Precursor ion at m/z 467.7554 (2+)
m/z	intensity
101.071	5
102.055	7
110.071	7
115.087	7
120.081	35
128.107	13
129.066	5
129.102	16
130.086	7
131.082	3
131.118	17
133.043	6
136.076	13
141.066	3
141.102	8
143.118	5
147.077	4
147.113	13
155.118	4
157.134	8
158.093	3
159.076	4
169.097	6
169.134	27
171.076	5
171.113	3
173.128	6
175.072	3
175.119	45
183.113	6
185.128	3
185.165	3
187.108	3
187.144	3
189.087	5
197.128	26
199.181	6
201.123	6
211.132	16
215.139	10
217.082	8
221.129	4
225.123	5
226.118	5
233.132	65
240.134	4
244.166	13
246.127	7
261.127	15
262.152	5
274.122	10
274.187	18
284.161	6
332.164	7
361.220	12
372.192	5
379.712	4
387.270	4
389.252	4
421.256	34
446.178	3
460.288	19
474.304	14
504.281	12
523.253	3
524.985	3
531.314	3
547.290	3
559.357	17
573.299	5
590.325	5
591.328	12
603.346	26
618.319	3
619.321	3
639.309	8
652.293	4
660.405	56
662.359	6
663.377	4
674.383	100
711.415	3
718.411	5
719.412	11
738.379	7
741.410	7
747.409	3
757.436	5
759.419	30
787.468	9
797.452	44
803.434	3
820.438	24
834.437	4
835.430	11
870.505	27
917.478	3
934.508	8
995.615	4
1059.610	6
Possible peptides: {"M(ox)IAELVSR": "confident"}
Mods: oxidation on M1
Mass error: +1.0 ppm
Intensity explained: 30%
Measured neutral mass: 933.496 Da
Order taken from the database: none
Peaks accounted for: 175.119 y1; 262.152 y2; 361.220 y3; 474.304 y4; 603.346 y5; 674.383 y6; 787.468 y7; 261.127 b2; 332.164 b3; 158.093 y1-17; 197.128 b2-64; 233.132 a2; 934.508 precursor; 102.055 immonium E

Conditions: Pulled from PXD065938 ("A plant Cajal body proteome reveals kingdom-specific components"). Source organism: Nicotiana benthamiana. enzyme=trypsin. Fragments with a clear isotope pattern were recalculated as singly charged ions.